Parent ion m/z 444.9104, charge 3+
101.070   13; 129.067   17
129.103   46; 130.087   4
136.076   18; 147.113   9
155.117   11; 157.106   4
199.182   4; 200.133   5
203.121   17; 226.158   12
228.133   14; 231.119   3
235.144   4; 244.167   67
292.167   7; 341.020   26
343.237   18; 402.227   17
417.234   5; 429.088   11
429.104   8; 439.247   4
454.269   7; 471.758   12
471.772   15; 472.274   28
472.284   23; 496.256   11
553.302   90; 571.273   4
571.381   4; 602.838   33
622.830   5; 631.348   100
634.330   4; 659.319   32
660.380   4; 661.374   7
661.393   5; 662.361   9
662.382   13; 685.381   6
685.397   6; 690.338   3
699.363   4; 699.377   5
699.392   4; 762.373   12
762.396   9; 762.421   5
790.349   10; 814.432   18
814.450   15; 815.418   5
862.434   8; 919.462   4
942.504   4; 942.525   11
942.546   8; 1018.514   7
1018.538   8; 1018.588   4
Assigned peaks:
147.113: y1 +K
244.167: y2 +P
343.237: y3 +V
472.274: y4 +E
685.381: y6 +NV
814.432: y7 +E
942.525: y8 +K
471.772: y8 2+
553.302: y9 2+ +Y
602.838: y10 2+ +V
402.227: y10 3+
631.348: y11 2+ +G
129.067: b2 +AG
228.133: b3 +V
762.373: b7
129.103: y1-H2O
130.087: y1-NH3
226.158: y2-H2O
454.269: y4-H2O
622.830: y11-NH3 2+
101.070: a2
439.247: precursor-NH3 3+
292.167: internal-YK
136.076: imm(Y)
Top candidate: AGVYKENVEVPK
Conf.: 99%
Modified residues: none | Precursor mass error: +0.6 ppm | Share of listed intensity explained: 63% | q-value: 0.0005 | Observed mass: 1331.709 Da | Stretches of unproven order: none

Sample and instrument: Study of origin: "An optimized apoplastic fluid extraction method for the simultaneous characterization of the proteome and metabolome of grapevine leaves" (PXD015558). The analysed material came from Vitis vinifera. Conditions of this sample: material: leaf apoplastic fluid; extract: apoplastic proteins, methanol/ammonium acetate precipitated, in-gel trypsin digest. Digestion enzyme: trypsin. The spectra were recorded on TripleTOF 6600.